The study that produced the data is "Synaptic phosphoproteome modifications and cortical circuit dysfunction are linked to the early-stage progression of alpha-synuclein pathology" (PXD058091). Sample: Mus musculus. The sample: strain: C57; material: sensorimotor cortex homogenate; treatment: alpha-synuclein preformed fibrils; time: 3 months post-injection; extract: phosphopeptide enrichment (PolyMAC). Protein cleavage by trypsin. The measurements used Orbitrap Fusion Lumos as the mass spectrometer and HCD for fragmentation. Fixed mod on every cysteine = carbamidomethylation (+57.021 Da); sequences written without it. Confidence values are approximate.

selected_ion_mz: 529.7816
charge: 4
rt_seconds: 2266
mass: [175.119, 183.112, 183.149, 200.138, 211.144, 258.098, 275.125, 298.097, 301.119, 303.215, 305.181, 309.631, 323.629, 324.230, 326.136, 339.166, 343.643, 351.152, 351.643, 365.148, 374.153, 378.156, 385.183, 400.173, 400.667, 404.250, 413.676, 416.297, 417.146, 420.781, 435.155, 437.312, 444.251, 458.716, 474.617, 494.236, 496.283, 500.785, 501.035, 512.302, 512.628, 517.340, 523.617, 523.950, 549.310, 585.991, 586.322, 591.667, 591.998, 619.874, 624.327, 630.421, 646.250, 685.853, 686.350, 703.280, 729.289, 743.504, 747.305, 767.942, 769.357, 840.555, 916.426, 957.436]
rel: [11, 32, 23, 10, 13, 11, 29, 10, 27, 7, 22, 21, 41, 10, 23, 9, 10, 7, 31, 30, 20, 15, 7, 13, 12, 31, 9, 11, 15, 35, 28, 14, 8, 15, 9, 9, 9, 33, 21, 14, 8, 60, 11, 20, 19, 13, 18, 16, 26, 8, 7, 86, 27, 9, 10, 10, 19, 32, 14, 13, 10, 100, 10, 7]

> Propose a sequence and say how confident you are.
QVQQNS(ph)LHRDSLLTLKR
Confidence: highly likely
Other possibilities: QVQQNSLHRDS(ph)LLTLKR - less likely
The doubt is over which residue is modified.

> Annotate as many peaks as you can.
- 175.119: y1
- 303.215: y2
- 416.297: y3
- 517.340: y4
- 630.421: y5
- 743.504: y6
- 619.874: y10(2+)
- 767.942: y13-H3PO4(2+)
- 339.166: b3-NH3
- 200.138: a2